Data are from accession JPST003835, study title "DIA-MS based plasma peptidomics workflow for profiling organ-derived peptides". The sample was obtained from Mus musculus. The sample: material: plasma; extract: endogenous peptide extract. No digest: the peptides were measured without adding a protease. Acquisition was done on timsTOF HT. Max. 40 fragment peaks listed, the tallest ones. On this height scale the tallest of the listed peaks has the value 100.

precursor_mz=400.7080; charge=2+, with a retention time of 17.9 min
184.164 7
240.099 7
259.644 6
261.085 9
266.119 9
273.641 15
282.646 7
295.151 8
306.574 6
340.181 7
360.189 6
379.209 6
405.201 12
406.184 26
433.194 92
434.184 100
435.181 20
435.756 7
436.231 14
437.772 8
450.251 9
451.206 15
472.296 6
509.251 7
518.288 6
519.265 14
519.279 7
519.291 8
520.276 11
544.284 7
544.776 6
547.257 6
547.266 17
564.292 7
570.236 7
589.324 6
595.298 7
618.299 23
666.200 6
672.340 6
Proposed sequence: QGAGHLAF
ID confidence: 98%
Alternative assignments: none close
Mods: none | Molecular formula: C36H53N11O10 | Calculated mass: 799.3977 Da | Error: +4.7 ppm | Protein match: WD repeat-containing protein 46 (Wdr46, Q9Z0H1) | Protein positions: 401-408 | Protein's organism: Mus musculus | Neutral mass: 799.401 Da | Order not shown by the fragments: G2-A3, G4-H5, A7-F8
What each peak is:
184.164 7 none
240.099 7 b3-NH3
259.644 6 none
261.085 9 none
266.119 9 none
273.641 15 b6-H2O++
282.646 7 b6++
295.151 8 none
306.574 6 none
340.181 7 none
360.189 6 none
379.209 6 internal AGHL
405.201 12 none
406.184 26 none
433.194 92 b5-H2O
434.184 100 none
435.181 20 none
435.756 7 none
436.231 14 none
437.772 8 none
450.251 9 none
451.206 15 b5
472.296 6 none
509.251 7 none
518.288 6 none
519.265 14 none
519.279 7 none
519.291 8 none
520.276 11 none
544.284 7 y5
544.776 6 none
547.257 6 b6-NH3
547.266 17 none
564.292 7 b6
570.236 7 none
589.324 6 none
595.298 7 none
618.299 23 b7-NH3
666.200 6 none
672.340 6 y7